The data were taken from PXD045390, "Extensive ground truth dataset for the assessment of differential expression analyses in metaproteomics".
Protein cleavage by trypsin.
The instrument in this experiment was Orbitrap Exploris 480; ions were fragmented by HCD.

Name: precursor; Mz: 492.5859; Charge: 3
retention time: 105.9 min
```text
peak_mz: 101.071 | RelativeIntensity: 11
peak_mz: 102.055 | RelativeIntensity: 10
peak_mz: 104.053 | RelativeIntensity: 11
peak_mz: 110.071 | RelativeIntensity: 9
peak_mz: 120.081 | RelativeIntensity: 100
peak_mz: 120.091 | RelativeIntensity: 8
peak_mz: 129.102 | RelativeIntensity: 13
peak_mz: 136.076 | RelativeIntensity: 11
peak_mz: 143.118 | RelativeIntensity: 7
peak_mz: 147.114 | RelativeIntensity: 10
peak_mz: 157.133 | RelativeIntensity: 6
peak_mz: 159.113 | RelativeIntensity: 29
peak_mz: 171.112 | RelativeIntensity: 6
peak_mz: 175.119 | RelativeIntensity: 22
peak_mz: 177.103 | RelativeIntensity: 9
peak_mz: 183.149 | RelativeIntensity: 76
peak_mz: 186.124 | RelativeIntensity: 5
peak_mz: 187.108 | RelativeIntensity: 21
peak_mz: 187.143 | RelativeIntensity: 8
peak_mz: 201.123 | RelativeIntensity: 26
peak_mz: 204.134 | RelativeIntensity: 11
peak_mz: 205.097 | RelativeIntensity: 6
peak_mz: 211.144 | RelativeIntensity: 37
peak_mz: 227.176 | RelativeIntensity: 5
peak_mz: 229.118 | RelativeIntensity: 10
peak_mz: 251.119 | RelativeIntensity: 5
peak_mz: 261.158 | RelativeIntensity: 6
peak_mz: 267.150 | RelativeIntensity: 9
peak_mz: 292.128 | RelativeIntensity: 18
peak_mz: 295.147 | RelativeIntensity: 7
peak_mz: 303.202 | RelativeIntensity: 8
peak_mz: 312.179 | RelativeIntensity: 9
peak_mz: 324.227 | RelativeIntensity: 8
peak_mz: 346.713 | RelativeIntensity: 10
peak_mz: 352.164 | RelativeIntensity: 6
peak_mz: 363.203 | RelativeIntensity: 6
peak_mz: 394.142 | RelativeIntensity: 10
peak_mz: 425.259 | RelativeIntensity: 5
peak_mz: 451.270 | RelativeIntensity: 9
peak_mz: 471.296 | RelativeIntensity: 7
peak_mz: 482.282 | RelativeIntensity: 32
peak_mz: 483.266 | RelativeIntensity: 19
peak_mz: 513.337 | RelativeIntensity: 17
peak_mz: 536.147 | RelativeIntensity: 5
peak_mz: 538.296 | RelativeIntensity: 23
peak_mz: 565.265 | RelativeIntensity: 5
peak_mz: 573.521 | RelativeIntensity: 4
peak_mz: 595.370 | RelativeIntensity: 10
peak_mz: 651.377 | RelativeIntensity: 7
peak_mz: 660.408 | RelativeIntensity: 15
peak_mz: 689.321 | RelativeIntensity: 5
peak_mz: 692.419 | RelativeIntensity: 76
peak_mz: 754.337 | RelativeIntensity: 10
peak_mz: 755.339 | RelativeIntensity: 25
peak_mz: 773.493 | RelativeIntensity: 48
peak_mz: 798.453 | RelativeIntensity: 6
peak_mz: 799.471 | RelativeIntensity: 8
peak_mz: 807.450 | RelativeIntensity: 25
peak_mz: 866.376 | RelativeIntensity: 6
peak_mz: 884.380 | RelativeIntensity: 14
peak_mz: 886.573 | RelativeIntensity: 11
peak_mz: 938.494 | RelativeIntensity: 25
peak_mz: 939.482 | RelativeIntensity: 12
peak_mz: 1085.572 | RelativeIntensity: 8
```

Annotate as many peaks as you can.
y(1) +R (175.119) | y(2) +H (312.179) | y(3) +I (425.259) | y(4) +G (482.282) | y(5) +L (595.370) | y(6) +P (692.419) | y(6)++ (346.713) | y(7) +D (807.450) | y(8) +M (938.494) | y(9) +F (1085.572) | b(2) +VS (187.108) | y(2)-NH3 (295.147) | a(2) (159.113) | SGF internal (292.128) | GFF internal (352.164) | FMD internal (394.142) | immonium M (104.053) | immonium H (110.071) | immonium F (120.081)

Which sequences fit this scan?
VSGFFMDPLGIHR
Chance of being right: 99%

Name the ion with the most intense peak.
For m/z 120.081, the assignment is immonium F: the immonium ion of phenylalanine.